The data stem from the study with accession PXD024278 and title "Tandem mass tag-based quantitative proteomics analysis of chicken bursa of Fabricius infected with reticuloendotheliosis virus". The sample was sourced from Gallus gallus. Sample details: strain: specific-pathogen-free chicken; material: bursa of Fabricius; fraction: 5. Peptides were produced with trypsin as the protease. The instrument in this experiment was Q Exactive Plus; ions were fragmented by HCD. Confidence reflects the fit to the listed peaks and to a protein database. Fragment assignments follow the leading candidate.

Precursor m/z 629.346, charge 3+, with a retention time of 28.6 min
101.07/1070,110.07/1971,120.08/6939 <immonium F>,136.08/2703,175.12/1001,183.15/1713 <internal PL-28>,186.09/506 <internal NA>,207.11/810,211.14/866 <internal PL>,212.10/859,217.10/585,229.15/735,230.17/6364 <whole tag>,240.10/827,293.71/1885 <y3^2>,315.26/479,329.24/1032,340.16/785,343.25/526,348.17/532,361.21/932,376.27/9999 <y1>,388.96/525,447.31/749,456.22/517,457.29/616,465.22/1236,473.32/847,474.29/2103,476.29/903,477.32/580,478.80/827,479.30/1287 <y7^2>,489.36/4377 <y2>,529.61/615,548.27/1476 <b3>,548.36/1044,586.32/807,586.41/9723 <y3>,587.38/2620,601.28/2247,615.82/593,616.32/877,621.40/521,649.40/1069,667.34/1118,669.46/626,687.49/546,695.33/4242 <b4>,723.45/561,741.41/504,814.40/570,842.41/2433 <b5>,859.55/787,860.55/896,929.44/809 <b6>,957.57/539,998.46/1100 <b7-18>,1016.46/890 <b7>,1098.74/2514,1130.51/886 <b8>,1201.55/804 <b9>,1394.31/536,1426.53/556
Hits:
#1 (+229.16)-AC(+57.02)SFFSSNAVPLK(+229.16) (0.99)
Theoretical neutral mass: 1885.0174 Da | Species: Gallus gallus | Measured neutral mass: 1885.016 Da | Order not shown by the fragments: A1-S3